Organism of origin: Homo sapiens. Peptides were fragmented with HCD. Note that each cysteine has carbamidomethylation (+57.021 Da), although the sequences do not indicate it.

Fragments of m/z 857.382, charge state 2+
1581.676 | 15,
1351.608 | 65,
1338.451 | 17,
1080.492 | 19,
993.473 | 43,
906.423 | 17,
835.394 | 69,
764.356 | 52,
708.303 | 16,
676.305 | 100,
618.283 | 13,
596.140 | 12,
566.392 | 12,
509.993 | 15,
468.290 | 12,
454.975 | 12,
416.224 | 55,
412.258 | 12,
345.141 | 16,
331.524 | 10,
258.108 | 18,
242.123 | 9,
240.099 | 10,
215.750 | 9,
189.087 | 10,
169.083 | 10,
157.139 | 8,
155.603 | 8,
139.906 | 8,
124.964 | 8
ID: TSSSPSSSSAASSSSPGSR (strong, 90%)
Mods: none
Elemental formula: C64H108N22O33
Calculated mass: 1712.7449 Da
Protein: Nuclear protein AMMECR1 (AMMECR1, Q9Y4X0)
Residues: 104-122
Ions assigned: 189.087 is b2 | 258.108 is b3-H2O | 345.141 is b4-H2O | 416.224 is y4 | 676.305 is y15 2+ | 764.356 is y8 | 835.394 is y9 | 906.423 is y10 | 993.473 is y11 | 1080.492 is y12 | 1351.608 is y15